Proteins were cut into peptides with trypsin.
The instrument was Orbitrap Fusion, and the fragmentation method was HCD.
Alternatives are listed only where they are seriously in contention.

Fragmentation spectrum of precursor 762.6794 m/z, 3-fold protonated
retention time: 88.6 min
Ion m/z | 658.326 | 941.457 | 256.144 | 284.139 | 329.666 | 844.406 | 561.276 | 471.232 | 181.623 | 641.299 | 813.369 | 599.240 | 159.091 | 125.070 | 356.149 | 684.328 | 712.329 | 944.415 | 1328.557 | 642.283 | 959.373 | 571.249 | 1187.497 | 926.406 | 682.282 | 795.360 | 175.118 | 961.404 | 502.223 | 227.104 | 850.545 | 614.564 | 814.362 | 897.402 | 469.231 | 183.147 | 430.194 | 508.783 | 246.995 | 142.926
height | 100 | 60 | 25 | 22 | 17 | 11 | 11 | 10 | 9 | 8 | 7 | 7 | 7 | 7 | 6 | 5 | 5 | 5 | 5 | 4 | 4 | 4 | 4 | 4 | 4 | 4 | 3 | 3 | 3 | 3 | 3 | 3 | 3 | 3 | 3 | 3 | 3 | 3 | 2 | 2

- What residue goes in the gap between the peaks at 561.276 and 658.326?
  It works out to 97.050, which fits proline (P) (residue mass 97.053).

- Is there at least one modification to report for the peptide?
  The answer is no.

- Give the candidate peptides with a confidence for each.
  IPEEGWTMQDGTPWPGNNTR (99%)

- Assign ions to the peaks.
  [(175.118, "y(1)"), (561.276, "y(5)"), (658.326, "y(6)"), (329.666, "y(6)^2+"), (844.406, "y(7)"), (941.457, "y(8)"), (471.232, "y(8)^2+"), (469.231, "b(4)"), (712.329, "b(6)"), (813.369, "b(7)"), (944.415, "b(8)"), (1187.497, "b(10)"), (641.299, "y(6)-NH3"), (795.360, "b(7)-H2O"), (926.406, "b(8)-H2O"), (1328.557, "b(12)-NH3"), (183.147, "a(2)"), (227.104, "internal PE"), (256.144, "internal PW-CO"), (284.139, "internal PW"), (599.240, "internal PEEGW"), (159.091, "imm. W")]

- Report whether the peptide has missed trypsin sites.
  Zero.

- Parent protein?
  Cellulose synthase A catalytic subunit 1 [UDP-forming] (CESA1, O48946), residues 476 to 495; number of other genes with the same peptide: 1.

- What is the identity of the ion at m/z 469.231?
  m/z 469.231, ion b(4), the first 4 residues (IPEE), charge 1+.

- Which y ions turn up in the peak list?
  y1, y5, y6, y7 and y8.